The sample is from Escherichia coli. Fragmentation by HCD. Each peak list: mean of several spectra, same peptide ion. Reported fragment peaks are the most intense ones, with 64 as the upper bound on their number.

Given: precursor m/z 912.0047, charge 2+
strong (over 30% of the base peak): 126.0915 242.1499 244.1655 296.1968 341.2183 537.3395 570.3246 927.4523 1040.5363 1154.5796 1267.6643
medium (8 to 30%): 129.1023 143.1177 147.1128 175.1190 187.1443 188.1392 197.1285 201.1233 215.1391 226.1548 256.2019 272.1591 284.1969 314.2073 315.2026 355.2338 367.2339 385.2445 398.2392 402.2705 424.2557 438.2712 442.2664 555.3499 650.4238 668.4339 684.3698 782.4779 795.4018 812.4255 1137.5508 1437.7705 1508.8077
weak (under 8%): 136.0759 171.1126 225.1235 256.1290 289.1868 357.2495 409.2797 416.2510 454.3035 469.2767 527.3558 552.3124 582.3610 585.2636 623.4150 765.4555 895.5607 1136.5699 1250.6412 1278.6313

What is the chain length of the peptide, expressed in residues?
A total of 17 residues.

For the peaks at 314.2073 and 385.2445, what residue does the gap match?
That is a gap of 71.0372, so it matches alanine (A) (residue mass 71.0371).

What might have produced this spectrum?
LTVAK[+43.0058]LNIDQNPGTAPK
Assignment confidence: high

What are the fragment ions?
129.10 [y1-H2O] | 143.12 [internal VA-CO] | 147.11 [y1] | 171.11 [internal VA] | 187.14 [a2] | 197.13 [b2-H2O] | 201.12 [internal TV] | 215.14 [b2] | 226.15 [y2-H2O] | 244.17 [y2] | 256.13 [internal PGT] | 272.16 [internal TVA] | 296.20 [b3-H2O] | 314.21 [b3] | 315.20 [y3] | 341.22 [internal LNI] | 357.25 [a4] | 367.23 [b4-H2O] | 385.24 [b4] | 398.24 [y4-H2O] | 416.25 [y4] | 552.31 [y6-H2O] | 570.32 [y6] | 684.37 [y7] | 765.46 [b7-H2O] | 795.40 [y8-NH3] | 812.43 [y8] | 927.45 [y9] | 1040.54 [y10] | 1136.57 [y11-H2O] | 1137.55 [y11-NH3] | 1154.58 [y11] | 1250.64 [y12-NH3] | 1267.66 [y12] | 1508.81 [b14]

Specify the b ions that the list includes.
b2, b3, b4 and b14.

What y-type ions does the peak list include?
y1, y2, y3, y4, y6, y7, y8, y9, y10, y11 and y12.

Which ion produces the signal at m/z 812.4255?
m/z 812.4255, ion y8, the last 8 residues (QNPGTAPK), charge 1+.